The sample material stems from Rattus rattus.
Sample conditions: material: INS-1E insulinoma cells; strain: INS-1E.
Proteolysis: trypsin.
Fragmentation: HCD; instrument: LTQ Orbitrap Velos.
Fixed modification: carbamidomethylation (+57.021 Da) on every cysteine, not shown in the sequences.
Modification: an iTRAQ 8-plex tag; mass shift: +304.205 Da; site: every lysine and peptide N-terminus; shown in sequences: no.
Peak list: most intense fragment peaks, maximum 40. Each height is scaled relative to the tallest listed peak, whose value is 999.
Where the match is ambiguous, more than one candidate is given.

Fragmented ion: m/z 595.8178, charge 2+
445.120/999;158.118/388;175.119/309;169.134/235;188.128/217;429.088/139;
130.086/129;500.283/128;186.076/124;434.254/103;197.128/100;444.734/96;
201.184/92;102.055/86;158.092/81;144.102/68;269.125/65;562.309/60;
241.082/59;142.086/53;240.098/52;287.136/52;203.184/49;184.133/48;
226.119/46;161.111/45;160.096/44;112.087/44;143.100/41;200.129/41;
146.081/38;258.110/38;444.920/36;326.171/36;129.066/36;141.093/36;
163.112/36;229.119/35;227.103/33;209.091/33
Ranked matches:
1) EQEPVER (firm, 99%)
Formula: C43[13C]7H83N14[15N]O18 | Monoisotopic mass: 1189.6246 Da | Error: -3.0 ppm | Explained intensity: 20% | Cleavages seen: 4 of 6 | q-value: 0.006 | Measured neutral mass: 1189.621 Da
Peak identities: E immonium (102.055), R-NH3 immonium (112.087), y1-NH3 (158.092), y1 (175.119), y2-NH3 (287.136), b1 (434.254), y4 (500.283), b2 (562.309)